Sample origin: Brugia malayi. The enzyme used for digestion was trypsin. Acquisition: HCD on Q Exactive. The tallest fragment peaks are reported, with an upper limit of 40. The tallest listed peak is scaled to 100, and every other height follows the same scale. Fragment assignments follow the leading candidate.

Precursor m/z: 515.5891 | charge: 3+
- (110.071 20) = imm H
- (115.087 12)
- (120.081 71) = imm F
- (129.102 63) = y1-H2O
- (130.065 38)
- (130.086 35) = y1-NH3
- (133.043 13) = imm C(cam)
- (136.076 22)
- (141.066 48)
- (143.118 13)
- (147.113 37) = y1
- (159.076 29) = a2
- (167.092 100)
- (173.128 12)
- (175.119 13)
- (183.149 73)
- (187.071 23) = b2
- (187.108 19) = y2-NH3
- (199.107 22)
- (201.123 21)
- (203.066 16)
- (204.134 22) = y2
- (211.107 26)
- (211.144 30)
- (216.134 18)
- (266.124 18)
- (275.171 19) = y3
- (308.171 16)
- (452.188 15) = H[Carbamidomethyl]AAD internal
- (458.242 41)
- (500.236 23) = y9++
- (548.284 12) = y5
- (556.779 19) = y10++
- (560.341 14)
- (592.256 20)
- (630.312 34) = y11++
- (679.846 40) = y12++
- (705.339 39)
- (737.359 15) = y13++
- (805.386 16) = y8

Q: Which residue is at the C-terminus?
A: That is lysine (K).

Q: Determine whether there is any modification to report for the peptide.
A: Yes, specifically carbamidomethylation on H6 and carbamidomethylation on C11.

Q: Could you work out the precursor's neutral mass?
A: 1543.745 Da, which is the difference m/z − 1.00728 multiplied by 3.

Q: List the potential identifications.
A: ADVFLH[Carbamidomethyl]AADLC[Carbamidomethyl]AGK - 90%

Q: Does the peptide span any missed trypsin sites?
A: No, none.

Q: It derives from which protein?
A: Multifunctional fusion protein (Bma-alh-6, A0A0J9Y7J2), residues 132 to 145.

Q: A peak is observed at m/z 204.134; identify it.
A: The identity of the m/z 204.134 peak is y2: the last 2 residues (GK), charge 1+.